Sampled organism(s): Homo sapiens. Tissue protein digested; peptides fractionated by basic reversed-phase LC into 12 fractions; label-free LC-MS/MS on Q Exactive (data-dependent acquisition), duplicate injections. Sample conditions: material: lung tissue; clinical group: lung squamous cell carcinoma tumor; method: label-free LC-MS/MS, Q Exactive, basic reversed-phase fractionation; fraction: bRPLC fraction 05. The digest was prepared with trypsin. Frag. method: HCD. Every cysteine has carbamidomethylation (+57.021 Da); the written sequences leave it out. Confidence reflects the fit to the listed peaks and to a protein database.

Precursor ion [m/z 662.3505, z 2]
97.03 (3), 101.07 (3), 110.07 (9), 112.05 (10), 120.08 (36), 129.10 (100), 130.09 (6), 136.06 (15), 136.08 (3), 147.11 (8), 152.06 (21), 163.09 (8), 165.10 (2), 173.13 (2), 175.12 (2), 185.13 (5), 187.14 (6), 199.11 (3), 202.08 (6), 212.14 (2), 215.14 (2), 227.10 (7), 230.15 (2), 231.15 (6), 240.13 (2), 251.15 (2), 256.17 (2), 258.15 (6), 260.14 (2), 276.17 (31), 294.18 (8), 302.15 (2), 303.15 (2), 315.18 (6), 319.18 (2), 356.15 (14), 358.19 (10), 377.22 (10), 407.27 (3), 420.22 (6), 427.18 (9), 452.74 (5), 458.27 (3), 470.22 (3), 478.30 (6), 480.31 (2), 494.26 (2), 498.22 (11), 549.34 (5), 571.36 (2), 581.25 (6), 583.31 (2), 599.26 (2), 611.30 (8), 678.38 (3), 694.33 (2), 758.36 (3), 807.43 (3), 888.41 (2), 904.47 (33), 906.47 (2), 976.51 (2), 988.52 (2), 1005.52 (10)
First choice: (carb)-FKTPEEAALFK, 99%
Modified residues: carbamylation on the N-terminus | Calculated mass: 1322.6871 Da | Error: -0.5 ppm | Cleavages seen: 9 of 10 | Organism: Homo sapiens
Peak annotations:
F immonium 120.08
y1-H2O 129.10
y1-NH3 130.09
y1 147.11
a1 163.09
int(AAL) 256.17
y2-H2O 276.17
y2 294.18
b2-NH3 302.15
b2 319.18
int(PEE) 356.15
y3 407.27
b3 420.22
int(PEEA) 427.18
y8²⁺ 452.74
y4 478.30
y9-H2O²⁺ 494.26
y5 549.34
int(PEEAAL) 611.30
y6 678.38
y7 807.43
y8 904.47
y9 1005.52